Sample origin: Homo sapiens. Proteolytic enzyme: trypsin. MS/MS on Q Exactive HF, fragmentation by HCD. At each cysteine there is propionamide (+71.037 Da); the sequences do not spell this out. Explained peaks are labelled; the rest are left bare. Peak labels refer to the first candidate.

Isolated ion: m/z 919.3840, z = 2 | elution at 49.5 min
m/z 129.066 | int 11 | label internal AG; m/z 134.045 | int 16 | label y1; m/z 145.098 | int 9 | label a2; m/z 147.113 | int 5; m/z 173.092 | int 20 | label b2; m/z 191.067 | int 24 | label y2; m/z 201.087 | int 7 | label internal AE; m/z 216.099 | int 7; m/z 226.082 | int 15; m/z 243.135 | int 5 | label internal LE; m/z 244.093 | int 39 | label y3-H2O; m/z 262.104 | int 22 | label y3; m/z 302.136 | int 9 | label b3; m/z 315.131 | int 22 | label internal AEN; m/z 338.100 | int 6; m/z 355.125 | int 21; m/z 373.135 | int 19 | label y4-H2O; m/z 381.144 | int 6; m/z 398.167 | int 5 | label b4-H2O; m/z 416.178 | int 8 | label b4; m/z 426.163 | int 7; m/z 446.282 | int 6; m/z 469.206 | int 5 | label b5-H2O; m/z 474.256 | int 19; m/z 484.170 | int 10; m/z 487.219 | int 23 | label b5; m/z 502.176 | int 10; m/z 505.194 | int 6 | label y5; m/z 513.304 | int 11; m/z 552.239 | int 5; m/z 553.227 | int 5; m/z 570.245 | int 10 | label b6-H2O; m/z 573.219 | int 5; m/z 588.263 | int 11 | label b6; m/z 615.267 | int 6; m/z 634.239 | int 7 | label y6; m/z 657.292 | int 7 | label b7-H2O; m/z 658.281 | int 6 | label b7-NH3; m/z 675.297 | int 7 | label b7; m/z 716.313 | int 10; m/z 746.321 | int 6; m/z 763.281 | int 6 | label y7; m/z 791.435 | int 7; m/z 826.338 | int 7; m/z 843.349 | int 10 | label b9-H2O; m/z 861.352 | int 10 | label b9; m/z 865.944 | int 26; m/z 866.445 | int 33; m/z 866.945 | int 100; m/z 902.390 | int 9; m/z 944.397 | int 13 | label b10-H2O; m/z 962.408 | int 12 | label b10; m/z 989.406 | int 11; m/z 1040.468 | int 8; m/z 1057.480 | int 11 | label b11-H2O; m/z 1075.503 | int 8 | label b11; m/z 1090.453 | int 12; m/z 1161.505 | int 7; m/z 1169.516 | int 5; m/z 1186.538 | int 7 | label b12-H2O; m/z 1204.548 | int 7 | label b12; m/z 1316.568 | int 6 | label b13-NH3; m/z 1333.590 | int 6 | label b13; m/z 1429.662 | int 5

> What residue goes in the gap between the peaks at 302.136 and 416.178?
It works out to 114.042, which fits asparagine (N) (residue mass 114.043).

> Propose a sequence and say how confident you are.
TAENATSGETLEENEAGD
Probability: 0.99